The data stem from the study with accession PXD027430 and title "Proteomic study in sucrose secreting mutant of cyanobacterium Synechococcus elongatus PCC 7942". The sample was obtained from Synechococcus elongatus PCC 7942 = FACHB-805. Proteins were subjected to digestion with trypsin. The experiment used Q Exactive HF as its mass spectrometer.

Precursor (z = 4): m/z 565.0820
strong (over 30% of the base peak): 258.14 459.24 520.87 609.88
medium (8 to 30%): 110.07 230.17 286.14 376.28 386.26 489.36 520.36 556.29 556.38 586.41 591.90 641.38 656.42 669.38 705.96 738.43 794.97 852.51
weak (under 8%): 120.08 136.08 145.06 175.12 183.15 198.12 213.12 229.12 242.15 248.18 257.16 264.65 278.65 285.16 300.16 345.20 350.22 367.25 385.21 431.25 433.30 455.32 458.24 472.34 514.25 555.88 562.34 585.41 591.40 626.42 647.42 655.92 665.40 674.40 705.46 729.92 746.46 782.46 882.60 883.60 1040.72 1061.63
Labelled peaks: 376.28 [y1 +K(tmt)], 489.36 [y2 +I], 626.42 [y3 +H], 852.51 [y5 +PE], 609.88 [y8^2 +PLR], 674.40 [y9^2 +E], 738.43 [y10^2 +Q], 794.97 [y11^2 +L], 345.20 [b1 +(tmt)-D], 459.24 [b2 +N], 556.29 [b3 +P], 669.38 [b4 +L], 782.46 [b5 +L], 665.40 [y9-H2O^2], 729.92 [y10-NH3^2], 431.25 [a2], 641.38 [a4], 242.15 [internal-LQ], 367.25 [internal-PLR], 110.07 [immonium H], 230.17 [cleaved tag]
Peptide candidates:
#1 (tmt)-DNPLLQEPLRPEHIK(tmt): very strong
Precursor error: -0.3 ppm
Intensity explained: 47%
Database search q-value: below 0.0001
Protein: Probable phosphoketolase (Synpcc7942_2080, Q31LF9)
Location: 40-54
Protein's organism: Synechococcus elongatus
Residues whose order the peaks leave open: P8-R10, P11-E12